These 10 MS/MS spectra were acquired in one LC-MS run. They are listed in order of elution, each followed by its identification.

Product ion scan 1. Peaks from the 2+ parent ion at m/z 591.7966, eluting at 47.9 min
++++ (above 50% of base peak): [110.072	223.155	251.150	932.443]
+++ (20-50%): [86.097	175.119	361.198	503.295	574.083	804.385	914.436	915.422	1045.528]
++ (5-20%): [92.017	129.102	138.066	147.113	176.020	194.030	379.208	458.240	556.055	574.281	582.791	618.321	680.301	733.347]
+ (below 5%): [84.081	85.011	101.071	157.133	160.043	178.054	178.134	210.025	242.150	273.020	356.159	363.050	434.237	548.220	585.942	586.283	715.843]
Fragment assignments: {"86.10": "Imm-L/I", "101.07": "Imm-Q", "110.07": "Imm-H", "175.12": "y1", "223.16": "a2", "242.15": "int LQ", "251.15": "b2", "361.20": "b3-H2O", "379.21": "b3", "503.30": "y4", "582.79": "precursor-H2O(2+)", "618.32": "y5", "680.30": "b6", "733.35": "y6", "804.39": "y7", "914.44": "y8-H2O", "915.42": "y8-NH3", "932.44": "y8", "1045.53": "y9"}
Best match: HLQADDLSQR - 99%
Precursor mass error: -0.2 ppm
Species: Pseudomonas aeruginosa

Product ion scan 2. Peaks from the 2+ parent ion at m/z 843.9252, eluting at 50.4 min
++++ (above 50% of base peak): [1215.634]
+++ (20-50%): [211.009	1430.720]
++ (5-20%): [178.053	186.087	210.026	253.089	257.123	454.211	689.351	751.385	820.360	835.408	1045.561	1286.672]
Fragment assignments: {"186.09": "b2", "257.12": "b3", "454.21": "b6-H2O", "689.35": "y6", "751.39": "y15(2+)", "835.41": "precursor-NH3(2+)", "1215.63": "y11", "1286.67": "y12", "1430.72": "y14"}
Best match: NAAGSAPSKVDATDNLR - 90%
Precursor mass error: +1.5 ppm
Species: Pseudomonas aeruginosa

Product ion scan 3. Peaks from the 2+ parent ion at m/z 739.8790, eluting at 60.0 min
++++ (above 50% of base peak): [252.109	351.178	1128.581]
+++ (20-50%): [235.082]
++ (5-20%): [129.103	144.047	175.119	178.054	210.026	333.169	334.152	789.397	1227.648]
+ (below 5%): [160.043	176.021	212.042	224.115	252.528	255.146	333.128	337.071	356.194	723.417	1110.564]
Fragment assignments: {"129.10": "y1-H2O", "224.12": "a2", "235.08": "b2-NH3", "252.11": "b2", "333.17": "b3-H2O", "334.15": "b3-NH3", "351.18": "b3", "789.40": "y7", "1110.56": "y10-H2O", "1128.58": "y10", "1227.65": "y11"}
Best match: NHVPLEPTVESEK - 90%
Precursor mass error: +1.5 ppm
Species: Pseudomonas aeruginosa

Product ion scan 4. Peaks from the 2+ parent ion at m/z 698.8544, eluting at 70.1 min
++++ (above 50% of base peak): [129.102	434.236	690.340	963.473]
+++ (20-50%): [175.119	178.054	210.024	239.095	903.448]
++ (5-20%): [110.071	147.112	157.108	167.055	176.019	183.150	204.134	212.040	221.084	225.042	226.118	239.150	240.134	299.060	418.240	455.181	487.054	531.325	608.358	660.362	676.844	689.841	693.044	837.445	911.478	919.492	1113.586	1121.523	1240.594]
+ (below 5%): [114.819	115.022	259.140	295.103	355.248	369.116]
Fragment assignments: {"157.11": "y1-H2O", "175.12": "y1", "239.15": "b2-NH3", "259.14": "y2-NH3", "355.25": "b3", "434.24": "y4", "689.84": "precursor-H2O(2+)", "690.34": "precursor-NH3(2+)", "963.47": "b8", "1121.52": "b10", "1240.59": "y11"}
Best match: RVVSFVC(cam)DTGTR - 90%
Precursor mass error: +1.0 ppm
Species: Pseudomonas aeruginosa

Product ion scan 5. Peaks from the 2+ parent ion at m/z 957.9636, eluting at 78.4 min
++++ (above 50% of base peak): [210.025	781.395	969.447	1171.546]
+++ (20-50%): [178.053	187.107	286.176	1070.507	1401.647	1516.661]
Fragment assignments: {"187.11": "b2", "286.18": "b3", "781.40": "y7", "969.45": "y9", "1070.51": "y10", "1171.55": "y11", "1401.65": "y13", "1516.66": "y14"}
Best match: SVVLDTETTGMPVTDGHR - 90%
Precursor mass error: -1.4 ppm
Species: Pseudomonas aeruginosa

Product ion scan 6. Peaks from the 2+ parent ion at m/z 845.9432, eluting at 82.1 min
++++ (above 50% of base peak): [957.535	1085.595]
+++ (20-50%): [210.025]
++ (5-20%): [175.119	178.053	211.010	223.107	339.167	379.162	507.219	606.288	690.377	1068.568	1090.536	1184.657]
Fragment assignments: {"175.12": "y1", "223.11": "a2", "379.16": "b3", "507.22": "b4", "606.29": "b5", "690.38": "y6", "957.54": "y9", "1068.57": "y10-NH3", "1085.60": "y10", "1184.66": "y11"}
Best match: SYQQVQPAVSVSIER - 90%
Precursor mass error: +1.9 ppm
Species: Pseudomonas aeruginosa

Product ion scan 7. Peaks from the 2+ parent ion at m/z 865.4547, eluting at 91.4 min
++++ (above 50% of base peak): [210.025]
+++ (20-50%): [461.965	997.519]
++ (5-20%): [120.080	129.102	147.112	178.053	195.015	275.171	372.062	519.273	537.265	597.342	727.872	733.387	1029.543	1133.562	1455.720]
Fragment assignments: {"120.08": "Imm-F", "129.10": "y1-H2O", "147.11": "y1", "275.17": "y3", "537.27": "y5", "597.34": "b6", "733.39": "y7", "997.52": "b10", "1133.56": "y11", "1455.72": "b14"}
Best match: NLRGGVPMATPVFDGAK - 90%
Precursor mass error: -1.9 ppm
Species: Pseudomonas aeruginosa

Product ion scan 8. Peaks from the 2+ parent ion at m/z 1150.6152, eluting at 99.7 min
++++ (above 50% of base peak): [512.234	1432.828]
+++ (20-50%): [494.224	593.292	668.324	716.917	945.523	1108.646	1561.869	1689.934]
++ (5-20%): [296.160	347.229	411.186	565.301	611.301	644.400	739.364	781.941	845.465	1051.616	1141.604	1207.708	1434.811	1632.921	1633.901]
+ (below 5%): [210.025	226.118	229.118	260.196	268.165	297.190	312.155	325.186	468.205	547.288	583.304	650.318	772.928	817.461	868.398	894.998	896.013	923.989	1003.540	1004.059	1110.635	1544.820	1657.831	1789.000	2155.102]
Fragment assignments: {"226.12": "int PQ", "229.12": "int ID", "260.20": "y2", "268.17": "a3", "296.16": "b3", "325.19": "int PQV", "347.23": "y3", "411.19": "b4", "494.22": "b5-H2O", "512.23": "b5", "583.30": "a6", "593.29": "b6-H2O", "611.30": "b6", "644.40": "y6", "650.32": "b7-H2O", "668.32": "b7", "716.92": "y14(2+)", "739.36": "b8", "772.93": "y15-NH3(2+)", "845.47": "y17(2+)", "868.40": "b9", "895.00": "y18(2+)", "945.52": "y19(2+)", "1051.62": "y10", "1108.65": "y11", "1141.60": "precursor-H2O(2+)", "1207.71": "y12", "1432.83": "y14", "1544.82": "y15-NH3", "1561.87": "y15", "1632.92": "y16", "1689.93": "y17", "1789.00": "y18"}
Best match: (pyro)-QAIDTVGAEPQVGPGPRPSISIK - 99%
Precursor mass error: -0.6 ppm
Species: Pseudomonas aeruginosa

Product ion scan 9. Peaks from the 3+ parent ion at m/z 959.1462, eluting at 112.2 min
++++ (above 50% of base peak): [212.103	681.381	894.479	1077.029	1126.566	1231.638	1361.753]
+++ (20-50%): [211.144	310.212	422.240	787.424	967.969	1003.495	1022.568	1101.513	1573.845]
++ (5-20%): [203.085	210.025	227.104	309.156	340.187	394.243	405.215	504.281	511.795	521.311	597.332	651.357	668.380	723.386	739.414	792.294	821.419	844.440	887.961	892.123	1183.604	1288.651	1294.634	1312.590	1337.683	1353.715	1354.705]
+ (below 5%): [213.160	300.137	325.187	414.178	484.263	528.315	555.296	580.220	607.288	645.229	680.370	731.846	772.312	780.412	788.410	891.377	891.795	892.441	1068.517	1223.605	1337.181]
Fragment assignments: {"203.09": "b2", "211.14": "int PI", "212.10": "int PN", "213.16": "int IV", "227.10": "int PE", "300.14": "b3", "309.16": "int PNP", "310.21": "int PIV", "325.19": "int NPI", "340.19": "int PEI", "414.18": "b4", "422.24": "int PNPI", "484.26": "y4", "511.80": "y9(2+)", "521.31": "int PNPIV", "528.32": "int PIVFA", "555.30": "y5", "607.29": "b6-NH3", "651.36": "y6-NH3", "668.38": "y6", "681.38": "y12(2+)", "723.39": "b7", "780.41": "y7-NH3", "787.42": "y14(2+)", "844.44": "y15(2+)", "887.96": "y16(2+)", "894.48": "y8", "967.97": "y17(2+)", "1003.50": "y18(2+)", "1022.57": "y9", "1068.52": "y19-NH3(2+)", "1077.03": "y19(2+)", "1101.51": "b10", "1126.57": "y20(2+)", "1231.64": "y22(2+)", "1288.65": "y23(2+)", "1337.18": "y24(2+)", "1361.75": "y12", "1573.85": "y14"}
Best match: MAPNPIVFAC(cam)SNPDPEIKPELAHATR - 99%
Precursor mass error: +0.4 ppm
Species: Pseudomonas aeruginosa

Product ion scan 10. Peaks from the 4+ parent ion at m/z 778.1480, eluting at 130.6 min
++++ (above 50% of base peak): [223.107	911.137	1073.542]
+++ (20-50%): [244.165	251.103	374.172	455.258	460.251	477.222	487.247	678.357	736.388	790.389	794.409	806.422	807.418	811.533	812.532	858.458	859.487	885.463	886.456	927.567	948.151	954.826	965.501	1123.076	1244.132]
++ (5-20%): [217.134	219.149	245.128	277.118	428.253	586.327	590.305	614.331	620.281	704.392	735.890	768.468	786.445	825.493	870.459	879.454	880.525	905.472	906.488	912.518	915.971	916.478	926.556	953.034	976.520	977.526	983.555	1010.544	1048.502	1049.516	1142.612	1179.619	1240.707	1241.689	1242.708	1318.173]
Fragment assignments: {"223.11": "a2", "251.10": "b2", "374.17": "int PFE", "460.25": "y4", "586.33": "int PFELV", "678.36": "y6", "794.41": "y14(2+)", "858.46": "y15(2+)", "879.45": "b15-H2O(2+)", "911.14": "y24(3+)", "915.97": "y16(2+)", "916.48": "y16(2+)+i", "965.50": "y17(2+)", "1073.54": "y19(2+)", "1123.08": "y20(2+)", "1179.62": "y21(2+)", "1244.13": "y22(2+)"}
Best match: SYQPFELVSEVDKPRLEGLEDAFPTSR - 90%
Precursor mass error: +7.2 ppm
Species: Pseudomonas aeruginosa
Probable second peptide in the scan: GQRLDMALPVSLSEELLAC(cam)AR/3 at m/z 777.08, with y4 477.22, y5 590.31, b8 885.46, y9 1048.50

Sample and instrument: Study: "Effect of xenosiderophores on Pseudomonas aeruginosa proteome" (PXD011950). The sample derives from Pseudomonas aeruginosa PAO1. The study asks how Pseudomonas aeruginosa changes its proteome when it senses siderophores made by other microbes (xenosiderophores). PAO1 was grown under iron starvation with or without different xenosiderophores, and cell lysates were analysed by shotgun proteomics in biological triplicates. Sample conditions: strain: PAO1; material: cell lysate; medium: iron-starvation medium. Digestion of the proteins employed trypsin. Data acquired on Q Exactive.